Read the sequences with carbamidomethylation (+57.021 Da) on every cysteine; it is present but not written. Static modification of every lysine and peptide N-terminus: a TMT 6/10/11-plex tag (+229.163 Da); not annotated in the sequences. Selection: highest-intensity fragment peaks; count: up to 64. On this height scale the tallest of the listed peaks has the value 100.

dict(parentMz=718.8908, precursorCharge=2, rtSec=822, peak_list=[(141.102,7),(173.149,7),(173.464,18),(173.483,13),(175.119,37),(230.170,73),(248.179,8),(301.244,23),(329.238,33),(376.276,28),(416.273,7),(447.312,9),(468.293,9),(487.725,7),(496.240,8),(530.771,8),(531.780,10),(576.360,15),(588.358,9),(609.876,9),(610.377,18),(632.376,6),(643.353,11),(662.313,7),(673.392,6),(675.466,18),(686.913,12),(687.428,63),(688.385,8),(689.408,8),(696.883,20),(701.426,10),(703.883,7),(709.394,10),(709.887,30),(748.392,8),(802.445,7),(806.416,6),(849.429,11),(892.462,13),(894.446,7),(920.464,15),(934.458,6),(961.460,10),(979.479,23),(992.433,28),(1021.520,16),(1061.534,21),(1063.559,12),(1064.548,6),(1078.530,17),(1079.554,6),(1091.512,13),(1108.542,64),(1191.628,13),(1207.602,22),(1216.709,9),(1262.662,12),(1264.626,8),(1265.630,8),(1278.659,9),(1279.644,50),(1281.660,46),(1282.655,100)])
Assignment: VSTACGSSVLAR
Est. probability: 0.99
Chemical formula: C56[13C]4H106N17[15N]O20S
Calculated monoisotopic mass: 1435.7656 Da
Intensity explained: 37%
Cleavages seen: 10 of 11
Source protein: FAD dependent oxidoreductase domain-containing protein (CHLRE_06g310950v5, A0A2K3DRP2)
Residues: 338-349
Order not fixed by the main ion series: none
Identified fragments:
- intact tag, 230.17
- y11, 1108.54
- y1, 175.12
- b1, 329.24
- precursor-18^2, 709.89
- b8, 979.48
- a1, 301.24
- b9, 1078.53
- y10, 1021.52
- y9, 920.46
- b10, 1191.63
- y11-17, 1091.51
- b11, 1262.66
- y8, 849.43
- b8-18, 961.46
- b4, 588.36
- b5, 748.39
- b2, 416.27
- y6, 632.38

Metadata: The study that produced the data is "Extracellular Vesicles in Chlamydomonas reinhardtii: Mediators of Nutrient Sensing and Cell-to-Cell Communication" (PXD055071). The sample is from Chlamydomonas reinhardtii. Cells grown in TAP or nitrogen-free TAP under continuous light at 25 °C; extracellular vesicles isolated from culture medium and proteins analysed by LC-MS/MS on an Orbitrap Fusion. Experimental condition: material: extracellular vesicles from culture medium. Cleavage enzyme: trypsin. Acquisition: HCD on Orbitrap Fusion.